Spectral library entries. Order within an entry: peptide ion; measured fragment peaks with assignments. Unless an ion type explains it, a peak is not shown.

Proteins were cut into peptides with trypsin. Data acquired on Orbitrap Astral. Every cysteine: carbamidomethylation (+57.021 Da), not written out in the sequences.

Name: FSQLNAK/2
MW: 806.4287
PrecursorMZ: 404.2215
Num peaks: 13
120.081 100 F immonium
129.102 7 y1-H2O
147.112 6 y1
207.112 23 a2
218.149 4 y2
235.107 19 b2
332.192 8 y3
395.214 6 parent-H2O++
445.276 17 y4
556.308 12 y5-NH3
573.334 19 y5
643.339 4 y6-NH3
660.366 50 y6
Match confidence: 0.99

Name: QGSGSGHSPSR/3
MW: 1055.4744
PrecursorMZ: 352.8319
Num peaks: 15
110.071 48 H immonium
169.060 24 b2-NH3
283.143 44 y5-H2O++
292.150 50 y5++
297.124 46 b7-H2O++
320.661 34 y6++
346.827 27 parent-H2O+++
359.203 91 y3
364.176 32 y7++
383.681 24 y8-H2O++
392.687 100 y8++
436.203 41 y9++
446.235 97 y4
456.183 28 b6-H2O
464.714 27 y10++
Match confidence: 0.99

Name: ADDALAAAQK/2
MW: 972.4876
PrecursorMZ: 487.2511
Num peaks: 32
115.086 9 internal AA-CO
129.102 17 y1-H2O
130.086 10 y1-NH3
143.081 9 internal AA
147.113 21 y1
159.076 58 a2
185.128 8 internal AL
187.071 82 b2
200.103 12 internal AQ
214.118 7 internal AAA
231.061 10 internal DD
256.165 8 internal ALA
257.160 13 y2-H2O
258.144 24 y2-NH3
275.171 23 y2
284.087 7 b3-H2O
300.155 19 internal DAL
302.098 100 b3
327.202 7 internal ALAA
342.177 7 internal AAAQ
345.140 19 a4
346.208 37 y3
355.124 13 b4-H2O
371.192 8 internal DALA
373.135 32 b4
415.182 11 internal DDAL
417.244 46 y4
471.259 9 y5-NH3
601.366 77 y6
672.402 30 y7
787.430 45 y8
902.456 16 y9
Match confidence: 0.99